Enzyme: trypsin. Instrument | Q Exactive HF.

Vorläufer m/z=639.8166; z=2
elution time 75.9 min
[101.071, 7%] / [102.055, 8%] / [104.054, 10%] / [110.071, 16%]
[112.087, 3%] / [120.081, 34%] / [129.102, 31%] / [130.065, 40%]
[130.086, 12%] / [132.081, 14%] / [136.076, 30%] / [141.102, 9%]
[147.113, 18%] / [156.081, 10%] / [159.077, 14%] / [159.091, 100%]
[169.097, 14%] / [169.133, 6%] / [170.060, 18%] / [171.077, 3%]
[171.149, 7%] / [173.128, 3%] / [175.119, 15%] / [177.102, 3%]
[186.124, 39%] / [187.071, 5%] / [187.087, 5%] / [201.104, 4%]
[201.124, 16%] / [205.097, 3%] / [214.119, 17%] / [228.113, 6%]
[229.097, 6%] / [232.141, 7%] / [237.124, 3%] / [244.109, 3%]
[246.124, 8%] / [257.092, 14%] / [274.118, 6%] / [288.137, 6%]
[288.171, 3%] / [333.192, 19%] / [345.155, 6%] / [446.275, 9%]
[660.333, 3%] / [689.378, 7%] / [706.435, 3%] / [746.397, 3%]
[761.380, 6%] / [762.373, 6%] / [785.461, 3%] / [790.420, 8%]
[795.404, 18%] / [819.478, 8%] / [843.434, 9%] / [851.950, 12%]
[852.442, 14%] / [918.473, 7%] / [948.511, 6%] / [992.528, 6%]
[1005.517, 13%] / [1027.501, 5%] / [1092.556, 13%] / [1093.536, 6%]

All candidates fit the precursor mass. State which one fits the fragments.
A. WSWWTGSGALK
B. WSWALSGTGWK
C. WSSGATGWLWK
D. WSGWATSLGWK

Option C.

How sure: very high
Assigned peaks: 129.102: y(1)-H2O, 130.086: y(1)-NH3, 147.113: y(1), 159.091: imm W, 246.124: a(2), 274.118: b(2), 333.192: y(2), 345.155: int. TGW, 446.275: y(3), 689.378: y(5), 790.420: y(6), 918.473: y(8), 1005.517: y(9), 1092.556: y(10)